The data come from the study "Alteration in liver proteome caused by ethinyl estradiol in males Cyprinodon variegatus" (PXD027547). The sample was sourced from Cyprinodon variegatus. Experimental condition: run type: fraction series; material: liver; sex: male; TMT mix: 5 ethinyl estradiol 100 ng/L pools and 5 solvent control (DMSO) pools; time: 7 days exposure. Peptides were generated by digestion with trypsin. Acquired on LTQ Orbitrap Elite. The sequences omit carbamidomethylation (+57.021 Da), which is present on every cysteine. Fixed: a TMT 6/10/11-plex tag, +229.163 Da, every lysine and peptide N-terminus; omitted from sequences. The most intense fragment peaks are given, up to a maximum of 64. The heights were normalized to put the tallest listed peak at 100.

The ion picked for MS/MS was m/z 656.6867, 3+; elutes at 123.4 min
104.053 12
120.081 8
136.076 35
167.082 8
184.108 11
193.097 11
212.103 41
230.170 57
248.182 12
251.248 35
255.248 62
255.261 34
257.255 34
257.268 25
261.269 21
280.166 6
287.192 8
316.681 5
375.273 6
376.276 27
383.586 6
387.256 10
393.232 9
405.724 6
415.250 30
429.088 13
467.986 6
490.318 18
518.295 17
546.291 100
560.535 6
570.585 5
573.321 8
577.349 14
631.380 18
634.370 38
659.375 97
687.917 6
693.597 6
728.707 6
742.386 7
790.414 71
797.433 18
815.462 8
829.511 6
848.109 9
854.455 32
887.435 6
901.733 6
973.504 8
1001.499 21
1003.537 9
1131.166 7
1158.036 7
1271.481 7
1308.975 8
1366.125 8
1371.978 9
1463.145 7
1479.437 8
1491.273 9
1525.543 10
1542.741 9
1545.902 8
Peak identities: 546.291 -> b3, 659.375 -> b4, 790.414 -> b5, 230.170 -> whole tag, 212.103 -> int. PN, 634.370 -> y4, 136.076 -> imm. Y, 854.455 -> y6, 415.250 -> b2, 376.276 -> y1, 490.318 -> y2, 631.380 -> a4, 797.433 -> y5, 518.295 -> a3, 577.349 -> y3, 104.053 -> imm. M, 184.108 -> int. PN-CO, 387.256 -> a2, 287.192 -> b1
Ranking:
1. GQMLMPNIGYGSNK, high
Mods: only the fixed ones | Elemental formula: C80[13C]8H144N20[15N]2O24S2 | Error: +0.4 ppm | Share of listed intensity explained: 56% | Bonds covered: 11 of 13 | Protein match: 60S ribosomal protein L32 (A0A3Q2CX18) | Species: Cyprinodon variegatus